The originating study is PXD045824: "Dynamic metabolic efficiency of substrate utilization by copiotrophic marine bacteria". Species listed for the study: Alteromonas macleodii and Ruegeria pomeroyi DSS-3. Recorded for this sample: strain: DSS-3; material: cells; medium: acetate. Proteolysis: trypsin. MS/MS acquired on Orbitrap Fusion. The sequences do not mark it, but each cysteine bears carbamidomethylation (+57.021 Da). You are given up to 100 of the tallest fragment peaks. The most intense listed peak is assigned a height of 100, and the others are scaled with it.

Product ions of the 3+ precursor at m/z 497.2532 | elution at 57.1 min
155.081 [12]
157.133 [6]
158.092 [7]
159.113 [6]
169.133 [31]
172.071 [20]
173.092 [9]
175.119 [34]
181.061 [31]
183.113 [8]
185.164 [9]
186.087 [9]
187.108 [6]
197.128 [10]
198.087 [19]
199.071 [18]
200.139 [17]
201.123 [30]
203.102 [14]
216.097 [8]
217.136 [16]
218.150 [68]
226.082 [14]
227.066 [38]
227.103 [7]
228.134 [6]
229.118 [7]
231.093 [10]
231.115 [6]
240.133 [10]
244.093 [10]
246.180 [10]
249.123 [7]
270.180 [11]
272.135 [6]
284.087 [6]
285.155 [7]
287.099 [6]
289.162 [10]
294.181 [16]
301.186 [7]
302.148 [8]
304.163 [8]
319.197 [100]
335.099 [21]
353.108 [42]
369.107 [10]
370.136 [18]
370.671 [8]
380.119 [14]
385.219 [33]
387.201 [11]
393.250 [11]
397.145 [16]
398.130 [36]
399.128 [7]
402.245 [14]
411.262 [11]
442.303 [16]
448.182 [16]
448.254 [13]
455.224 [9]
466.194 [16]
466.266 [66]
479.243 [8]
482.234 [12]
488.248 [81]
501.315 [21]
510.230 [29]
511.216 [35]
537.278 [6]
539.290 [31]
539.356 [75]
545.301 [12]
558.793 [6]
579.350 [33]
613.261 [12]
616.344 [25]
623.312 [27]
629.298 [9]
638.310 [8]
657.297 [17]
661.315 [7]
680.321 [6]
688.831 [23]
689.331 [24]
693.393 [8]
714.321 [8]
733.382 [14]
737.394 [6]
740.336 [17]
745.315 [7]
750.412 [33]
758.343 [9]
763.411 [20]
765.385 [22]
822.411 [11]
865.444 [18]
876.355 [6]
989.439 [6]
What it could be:
#1 LMERNETDVLNR | good
Elemental formula: C60H104N20O22S; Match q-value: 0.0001; Protein: Adenylate/guanylate cyclase/hydrolase, alpha/beta fold family (SPO3024, Q5LP28); Organism: Ruegeria pomeroyi; Order not fixed by the main ion series: R4-T7
Ions assigned: y1 = 175.119 | y2 = 289.162 | y3 = 402.245 | y4 = 501.315 | y5 = 616.344 | y9++ = 558.793 | y10++ = 623.312 | y11++ = 688.831 | b8 = 989.439 | y1-NH3 = 158.092 | y2-NH3 = 272.135 | y3-NH3 = 385.219 | y11-NH3++ = 680.321 | a2 = 217.136 | y11++ 13C = 689.331
Likely interfering peptide: DLRPGPEGQPPVVK/3 at m/z 496.94, with b2 = 229.118 | y2 = 246.180 | y4 = 442.303 | b5 = 539.290 | y5 = 539.356 | b7 = 765.385 | b8 = 822.411